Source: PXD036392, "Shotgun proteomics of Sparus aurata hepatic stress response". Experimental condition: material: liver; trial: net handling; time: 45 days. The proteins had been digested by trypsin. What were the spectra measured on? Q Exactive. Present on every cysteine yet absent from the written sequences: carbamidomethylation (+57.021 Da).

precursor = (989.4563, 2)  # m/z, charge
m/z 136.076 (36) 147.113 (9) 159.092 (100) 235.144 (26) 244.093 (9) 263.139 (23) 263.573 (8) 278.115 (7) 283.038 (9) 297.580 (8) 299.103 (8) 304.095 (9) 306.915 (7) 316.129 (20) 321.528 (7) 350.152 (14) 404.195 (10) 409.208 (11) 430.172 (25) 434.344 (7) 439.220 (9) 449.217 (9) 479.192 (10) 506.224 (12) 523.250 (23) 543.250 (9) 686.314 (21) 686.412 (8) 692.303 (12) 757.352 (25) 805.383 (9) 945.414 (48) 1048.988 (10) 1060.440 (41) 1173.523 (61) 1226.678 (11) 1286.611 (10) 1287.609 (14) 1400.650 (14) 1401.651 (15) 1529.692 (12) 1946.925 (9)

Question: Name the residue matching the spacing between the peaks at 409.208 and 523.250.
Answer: That is a gap of 114.042, so it matches asparagine (N) (residue mass 114.043).

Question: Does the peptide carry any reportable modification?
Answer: No.

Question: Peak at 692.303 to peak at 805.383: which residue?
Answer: The separation is 113.080, consistent with leucine or isoleucine (L/I) at residue mass 113.084.

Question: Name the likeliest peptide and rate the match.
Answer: VYWENIIDGMAYNFDK, 0.99

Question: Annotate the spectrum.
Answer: 159.09 = immonium W | 1173.52 = y10 | 945.41 = y8 | 1060.44 = y9 | 136.08 = immonium Y | 235.14 = a2 | 430.17 = int WEN | 757.35 = y6 | 523.25 = y4 | 263.14 = b2 | 686.31 = y5 | 316.13 = int WE | 1401.65 = y12 isotope | 1400.65 = y12 | 350.15 = int YW | 1287.61 = y11 isotope | 506.22 = y4-NH3 | 692.30 = b5 | 1529.69 = y13 | 409.21 = y3 | 1286.61 = y11 | 479.19 = int YWE | 304.10 = int DGM | 805.38 = b6 | 449.22 = b3 | 147.11 = y1 | 244.09 = int EN | 278.12 = int YN

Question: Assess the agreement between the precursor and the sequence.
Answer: Referenced to the computed m/z of 989.4562, the error is +0.1 ppm.

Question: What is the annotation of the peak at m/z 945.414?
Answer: At m/z 945.414: y8, corresponding to the last 8 residues (GMAYNFDK), charge 1+.